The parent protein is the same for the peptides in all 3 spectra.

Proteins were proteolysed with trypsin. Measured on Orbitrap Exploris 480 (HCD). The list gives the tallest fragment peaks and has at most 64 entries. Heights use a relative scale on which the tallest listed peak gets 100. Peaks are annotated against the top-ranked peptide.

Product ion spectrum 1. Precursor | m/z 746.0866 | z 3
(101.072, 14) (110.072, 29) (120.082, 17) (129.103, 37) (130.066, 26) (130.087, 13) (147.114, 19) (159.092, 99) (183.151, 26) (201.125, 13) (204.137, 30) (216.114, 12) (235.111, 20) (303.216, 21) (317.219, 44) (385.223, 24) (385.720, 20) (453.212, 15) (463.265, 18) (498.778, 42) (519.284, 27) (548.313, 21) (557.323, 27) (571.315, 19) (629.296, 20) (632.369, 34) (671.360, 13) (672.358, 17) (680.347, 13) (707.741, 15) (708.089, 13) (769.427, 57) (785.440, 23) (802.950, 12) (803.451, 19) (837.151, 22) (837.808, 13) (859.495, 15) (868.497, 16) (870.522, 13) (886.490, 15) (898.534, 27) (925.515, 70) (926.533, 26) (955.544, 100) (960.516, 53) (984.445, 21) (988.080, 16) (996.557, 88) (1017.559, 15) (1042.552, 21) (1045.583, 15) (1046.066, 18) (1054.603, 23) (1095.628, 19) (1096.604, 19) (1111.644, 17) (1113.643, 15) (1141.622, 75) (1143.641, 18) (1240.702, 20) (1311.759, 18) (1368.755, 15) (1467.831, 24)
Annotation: y1+ (147.114), y2+ (204.137), y3+ (317.219), y5+ (519.284), y6+ (632.369), y7+ (769.427), y7++ (385.223), y8+ (868.497), y9+ (925.515), y9++ (463.265), y10+ (996.557), y10++ (498.778), y11+ (1095.628), y11++ (548.313), y20+++ (707.741), b6+ (672.358), b7+ (785.440), b8+ (898.534), b9+ (955.544), b10+ (1141.622), b10++ (571.315), b11+ (1240.702), b12+ (1311.759), b13+ (1368.755), b14+ (1467.831), b15++ (802.950), b16++ (859.495), b18++ (960.516), b20++ (1045.583), y1-H2O+ (129.103), y1-NH3+ (130.087), a2+ (235.111), a8+ (870.522), int(LS) (201.125), int(HLSD) (453.212), imm H (110.072), imm F (120.082), imm W (159.092), b15++ iso1 (803.451)
Best hit: DFGVRPLIGWVAGVHLSDLGK
Confidence: 99%

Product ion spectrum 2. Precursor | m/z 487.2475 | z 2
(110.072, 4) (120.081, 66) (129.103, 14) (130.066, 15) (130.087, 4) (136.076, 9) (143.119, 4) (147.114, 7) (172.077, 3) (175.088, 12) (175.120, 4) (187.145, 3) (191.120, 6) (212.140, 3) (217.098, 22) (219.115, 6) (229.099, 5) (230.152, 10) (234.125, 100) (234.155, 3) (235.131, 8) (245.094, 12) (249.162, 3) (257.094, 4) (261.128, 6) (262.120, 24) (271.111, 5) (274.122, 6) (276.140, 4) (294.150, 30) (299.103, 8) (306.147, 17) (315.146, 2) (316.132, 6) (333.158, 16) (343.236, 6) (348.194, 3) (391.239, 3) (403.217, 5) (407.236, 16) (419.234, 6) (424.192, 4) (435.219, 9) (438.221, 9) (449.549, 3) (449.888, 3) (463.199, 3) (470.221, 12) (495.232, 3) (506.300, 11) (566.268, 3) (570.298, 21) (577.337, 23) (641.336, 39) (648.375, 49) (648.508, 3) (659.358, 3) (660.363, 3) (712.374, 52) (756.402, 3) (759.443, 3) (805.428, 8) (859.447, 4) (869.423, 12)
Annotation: y1+ (147.114), y2+ (294.150), y3+ (407.236), y4+ (570.298), y5+ (641.336), y6+ (712.374), y7+ (859.447), b2+ (262.120), b3+ (333.158), y1-H2O+ (129.103), y1-NH3+ (130.087), y2-CH4SO+ (230.152), y2-H2O+ (276.140), y3-CH4SO+ (343.236), y4-CH4SO+ (506.300), y5-CH4SO+ (577.337), y6-CH4SO+ (648.375), b2-NH3+ (245.094), b3-H2O+ (315.146), b3-NH3+ (316.132), a2+ (234.125), int(FA-CO) (191.120), int(FA) (219.115), int(IM[Oxidation]) (261.128), int(AAY) (306.147), int(AYI) (348.194), int(AAYI) (419.234), int(YIM[Oxidation]) (424.192), int(AYIM[Oxidation]) (495.232), imm F (120.081), imm Y (136.076)
Best hit: NFAAYIM[Oxidation]K
Confidence: 99%

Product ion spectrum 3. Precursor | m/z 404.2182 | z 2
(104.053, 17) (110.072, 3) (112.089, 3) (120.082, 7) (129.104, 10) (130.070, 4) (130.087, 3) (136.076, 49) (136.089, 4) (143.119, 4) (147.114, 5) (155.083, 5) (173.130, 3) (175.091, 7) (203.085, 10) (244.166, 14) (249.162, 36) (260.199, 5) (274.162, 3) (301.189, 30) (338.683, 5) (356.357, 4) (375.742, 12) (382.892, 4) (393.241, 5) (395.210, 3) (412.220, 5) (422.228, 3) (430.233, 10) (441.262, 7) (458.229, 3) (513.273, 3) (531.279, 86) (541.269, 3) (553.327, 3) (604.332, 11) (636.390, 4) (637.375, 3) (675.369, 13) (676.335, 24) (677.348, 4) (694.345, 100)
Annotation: y1+ (147.114), y2+ (244.166), y3+ (301.189), y4+ (430.233), y5+ (531.279), y6+ (694.345), y1-H2O+ (129.104), y1-NH3+ (130.087), y4-H2O+ (412.220), y5-H2O+ (513.273), y6-H2O+ (676.335), a2+ (249.162), p-H2O++ (395.210), int(GP) (155.083), imm Y (136.076)
Best hit: IYTEGPK
Confidence: 99%

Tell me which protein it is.
Uncharacterized protein (C3Y92_01315, A0A4P6HLI5, Solidesulfovibrio carbinolicus).

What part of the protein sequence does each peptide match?
IYTEGPK (85-91), DFGVRPLIGWVAGVHLSDLGK (118-138), NFAAYIMK (205-212).

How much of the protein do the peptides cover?
Coverage 11% (36/333 residues).